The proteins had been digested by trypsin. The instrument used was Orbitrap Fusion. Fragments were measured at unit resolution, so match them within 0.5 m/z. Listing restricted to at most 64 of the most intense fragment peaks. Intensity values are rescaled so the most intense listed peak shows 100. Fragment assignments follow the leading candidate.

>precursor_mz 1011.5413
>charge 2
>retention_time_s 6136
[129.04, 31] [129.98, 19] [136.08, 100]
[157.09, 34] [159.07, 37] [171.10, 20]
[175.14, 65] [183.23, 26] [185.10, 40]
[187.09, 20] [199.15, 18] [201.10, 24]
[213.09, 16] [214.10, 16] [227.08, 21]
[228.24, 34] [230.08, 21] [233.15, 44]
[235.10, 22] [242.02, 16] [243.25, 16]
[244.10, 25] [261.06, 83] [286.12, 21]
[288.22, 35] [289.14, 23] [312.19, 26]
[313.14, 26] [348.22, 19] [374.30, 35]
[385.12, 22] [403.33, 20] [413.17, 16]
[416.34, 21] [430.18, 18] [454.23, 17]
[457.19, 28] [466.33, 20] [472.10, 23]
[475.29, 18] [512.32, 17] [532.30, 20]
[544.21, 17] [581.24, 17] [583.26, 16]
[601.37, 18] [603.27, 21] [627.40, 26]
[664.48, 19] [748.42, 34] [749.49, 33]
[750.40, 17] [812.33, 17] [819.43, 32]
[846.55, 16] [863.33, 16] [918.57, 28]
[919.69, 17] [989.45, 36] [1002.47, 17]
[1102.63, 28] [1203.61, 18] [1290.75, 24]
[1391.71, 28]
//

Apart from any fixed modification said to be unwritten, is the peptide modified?
No, nothing to report.

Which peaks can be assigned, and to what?
y1 +R (175.14), y2 +I (288.22), y3 +D (403.33), y4 +E (532.30), y8 (918.57), y9 +A (989.45), y10 +L (1102.63), y13 +TST (1391.71), b2 +TG (159.07), y1-18 (157.09), y5-18 (627.40), a3 (230.08), a6 (603.27), y7 or b8 (819.43), y11 or b12 (1203.61), y12 or b13 (1290.75), precursor-18^2 (1002.47), immonium Y (136.08), y8+i (919.69)

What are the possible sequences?
* TGVPYITSTLAVSSLEDIR - 0.99

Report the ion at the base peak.
The ion immonium Y gives the peak at m/z 136.08; it corresponds to the immonium ion of tyrosine.

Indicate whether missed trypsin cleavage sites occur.
Zero.